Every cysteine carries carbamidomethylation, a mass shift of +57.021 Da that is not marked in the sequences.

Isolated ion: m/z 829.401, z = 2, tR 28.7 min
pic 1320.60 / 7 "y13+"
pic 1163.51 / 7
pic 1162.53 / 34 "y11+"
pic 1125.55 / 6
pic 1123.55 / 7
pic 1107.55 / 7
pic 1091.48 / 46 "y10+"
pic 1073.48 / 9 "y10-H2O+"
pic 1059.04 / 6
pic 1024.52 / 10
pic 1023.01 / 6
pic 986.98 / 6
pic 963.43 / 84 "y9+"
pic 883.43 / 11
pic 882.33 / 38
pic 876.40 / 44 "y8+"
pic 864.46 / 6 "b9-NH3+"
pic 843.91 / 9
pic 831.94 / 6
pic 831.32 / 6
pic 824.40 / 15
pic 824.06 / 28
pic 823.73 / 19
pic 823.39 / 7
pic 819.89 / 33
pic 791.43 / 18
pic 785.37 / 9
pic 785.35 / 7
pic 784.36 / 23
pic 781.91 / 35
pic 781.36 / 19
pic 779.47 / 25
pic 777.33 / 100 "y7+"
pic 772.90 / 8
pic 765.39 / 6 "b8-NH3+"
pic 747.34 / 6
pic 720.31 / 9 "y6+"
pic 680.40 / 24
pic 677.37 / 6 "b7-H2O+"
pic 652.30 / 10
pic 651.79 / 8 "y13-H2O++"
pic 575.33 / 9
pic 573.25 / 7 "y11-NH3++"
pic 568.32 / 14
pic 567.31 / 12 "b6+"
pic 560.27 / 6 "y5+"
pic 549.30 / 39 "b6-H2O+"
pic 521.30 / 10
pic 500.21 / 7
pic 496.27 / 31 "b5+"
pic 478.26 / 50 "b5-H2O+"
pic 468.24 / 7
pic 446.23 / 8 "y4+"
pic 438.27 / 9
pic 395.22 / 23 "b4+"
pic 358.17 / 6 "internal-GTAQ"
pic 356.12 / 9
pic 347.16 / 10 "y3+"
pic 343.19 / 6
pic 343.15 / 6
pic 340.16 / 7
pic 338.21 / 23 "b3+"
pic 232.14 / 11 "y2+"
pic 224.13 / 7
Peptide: [Glu->pyro-Glu]-EILGTAQSVGCNVDGR (0.75)

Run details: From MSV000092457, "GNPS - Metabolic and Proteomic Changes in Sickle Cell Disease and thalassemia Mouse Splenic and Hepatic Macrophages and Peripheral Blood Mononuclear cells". Sample source (organism): Mus musculus. The sample: material: spleen macrophages; health: beta-thalassemia; genotype: Hbbth3/+ (heterozygous beta1/beta2 globin deletion). Protease: trypsin. Recorded on timsTOF Pro 2.